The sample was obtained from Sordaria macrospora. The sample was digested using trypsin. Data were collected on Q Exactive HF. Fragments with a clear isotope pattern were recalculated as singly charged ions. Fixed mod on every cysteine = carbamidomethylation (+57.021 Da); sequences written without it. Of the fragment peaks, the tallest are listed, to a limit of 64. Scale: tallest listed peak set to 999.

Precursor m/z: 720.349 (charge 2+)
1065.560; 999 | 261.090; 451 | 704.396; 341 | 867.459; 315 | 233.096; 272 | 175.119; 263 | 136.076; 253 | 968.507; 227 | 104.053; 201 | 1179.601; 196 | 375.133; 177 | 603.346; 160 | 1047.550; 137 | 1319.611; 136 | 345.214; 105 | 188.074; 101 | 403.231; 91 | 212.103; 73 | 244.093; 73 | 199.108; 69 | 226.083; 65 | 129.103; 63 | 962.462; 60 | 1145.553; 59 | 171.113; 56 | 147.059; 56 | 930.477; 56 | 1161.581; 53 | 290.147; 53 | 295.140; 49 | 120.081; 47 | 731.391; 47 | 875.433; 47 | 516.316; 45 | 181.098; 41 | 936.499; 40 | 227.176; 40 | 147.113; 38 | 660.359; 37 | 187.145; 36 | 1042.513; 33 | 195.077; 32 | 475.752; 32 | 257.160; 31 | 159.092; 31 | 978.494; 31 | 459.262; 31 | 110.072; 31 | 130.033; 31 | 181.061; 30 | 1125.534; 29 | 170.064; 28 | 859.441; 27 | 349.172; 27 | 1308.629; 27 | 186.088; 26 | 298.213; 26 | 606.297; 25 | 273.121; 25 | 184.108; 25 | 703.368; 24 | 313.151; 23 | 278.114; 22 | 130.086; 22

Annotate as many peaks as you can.
| m/z | ion |
|---|---|
| 175.119 | y1 |
| 290.147 | y2 |
| 403.231 | y3 |
| 516.316 | y4 |
| 603.346 | y5 |
| 704.396 | y6 |
| 867.459 | y7 |
| 968.507 | y8 |
| 1065.560 | y9 |
| 1179.601 | y10 |
| 261.090 | b2 |
| 375.133 | b3 |
| 273.121 | y2-NH3 |
| 475.752 | y8-H2O 2+ |
| 1047.550 | y9-H2O |
| 1161.581 | y10-H2O |
| 233.096 | a2 |
| 171.113 | internal PT-CO |
| 181.098 | internal PT-H2O |
| 184.108 | internal NP-CO |
| 199.108 | internal PT |
| 212.103 | internal NP |
| 226.083 | internal EN-H2O |
| 227.176 | internal IL |
| 244.093 | internal EN |
| 295.140 | internal NPT-H2O |
| 313.151 | internal NPT |
| 104.053 | imm. M |
| 136.076 | imm. Y |

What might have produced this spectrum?
MENPTYTSILDR - confident

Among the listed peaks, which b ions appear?
b2 and b3.